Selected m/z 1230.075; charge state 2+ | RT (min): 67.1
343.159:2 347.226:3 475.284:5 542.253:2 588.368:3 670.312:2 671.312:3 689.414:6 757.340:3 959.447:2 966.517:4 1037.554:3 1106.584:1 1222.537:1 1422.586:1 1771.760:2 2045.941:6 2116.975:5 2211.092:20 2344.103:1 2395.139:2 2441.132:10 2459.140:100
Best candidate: DNLAQQSFNM[Oxidation]EQANYTIQSLK
P(correct): 99%
Other possibilities: none close
Theoretical neutral mass: 2458.1435 Da
Backbone bonds with an ion: 12 of 20
Source protein: Charged multivesicular body protein 5 (CHMP5, F1MZV2)
Neutral mass: 2458.135 Da
Fragment ions: 343.16 [b3]; 347.23 [y3]; 475.28 [y4]; 542.25 [b5]; 588.37 [y5]; 670.31 [b6]; 689.41 [y6]; 757.34 [b7]; 959.45 [y16++]; 966.52 [y8]; 1037.55 [y9]; 1422.59 [b12]; 2045.94 [y17]; 2116.98 [y18]; 2344.10 [y20]; 2459.14 [precursor]

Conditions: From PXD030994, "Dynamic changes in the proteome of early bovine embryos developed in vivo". Species of origin: Bos taurus. The sample: strain: Holstein (donor dams); material: pooled embryos; setting: developed in vivo; time: 8-12 cell stage. The digest was prepared with trypsin. For these measurements the instrument was timsTOF Pro.